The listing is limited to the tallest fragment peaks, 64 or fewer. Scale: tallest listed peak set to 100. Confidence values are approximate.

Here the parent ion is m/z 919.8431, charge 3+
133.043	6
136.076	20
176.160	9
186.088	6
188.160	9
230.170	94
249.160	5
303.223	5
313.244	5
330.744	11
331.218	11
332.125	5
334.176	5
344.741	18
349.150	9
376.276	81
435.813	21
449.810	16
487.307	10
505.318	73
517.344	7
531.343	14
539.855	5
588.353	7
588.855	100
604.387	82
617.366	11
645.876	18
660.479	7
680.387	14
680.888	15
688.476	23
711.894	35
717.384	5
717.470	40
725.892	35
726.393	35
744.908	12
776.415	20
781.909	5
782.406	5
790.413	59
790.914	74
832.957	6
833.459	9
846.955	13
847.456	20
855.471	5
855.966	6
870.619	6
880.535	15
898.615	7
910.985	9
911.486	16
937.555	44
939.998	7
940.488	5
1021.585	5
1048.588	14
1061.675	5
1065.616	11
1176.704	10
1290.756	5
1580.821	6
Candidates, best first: {"(tmt)-TK(tmt)PIYDGGC(cam)EIQGYIVEK(tmt)": "confident"}
Mass error: +1.7 ppm | Backbone bonds with an ion: 16 of 17 | Precursor neutral mass: 2756.507 Da | Order not shown by the fragments: P3-I4
Marked peaks:
| m/z | ion |
|---|---|
| 133.043 | imm C(cam) |
| 136.076 | imm Y |
| 186.088 | internal-QG |
| 230.170 | whole tag |
| 303.223 | a1 |
| 331.218 | b1 |
| 334.176 | internal-GYI |
| 344.741 | b2++ |
| 349.150 | internal-QGY |
| 376.276 | y1 |
| 449.810 | b4++ |
| 487.307 | y2-H2O |
| 505.318 | y2 |
| 531.343 | b5++ |
| 588.855 | b6++ |
| 604.387 | y3 |
| 617.366 | b7++ |
| 645.876 | b8++ |
| 660.479 | a2 |
| 688.476 | b2 |
| 717.384 | b9-NH3++ |
| 717.470 | y4 |
| 725.892 | b9++ |
| 726.393 | b9++ M+1 |
| 782.406 | y12-H2O++ |
| 790.413 | b10++ |
| 790.914 | b10++ M+1 |
| 846.955 | b11++ |
| 847.456 | b11++ M+1 |
| 870.619 | a4 |
| 880.535 | y5 |
| 898.615 | b4 |
| 910.985 | b12++ |
| 911.486 | b12++ M+1 |
| 937.555 | y6 |
| 1048.588 | y7-NH3 |
| 1061.675 | b5 |
| 1065.616 | y7 |
| 1176.704 | b6 |
| 1290.756 | b8 |

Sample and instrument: Organism of origin: Mus musculus. Conditions of this sample: strain: C57BL/6 background; material: tibialis anterior muscle; health: mixed: healthy and Duchenne muscular dystrophy models; multiplexed genotypes: wild type, mdx, mdx52 (3 mice each); fraction: IEF fraction 68. Protease: trypsin. MS/MS on Q Exactive, fragmentation by HCD.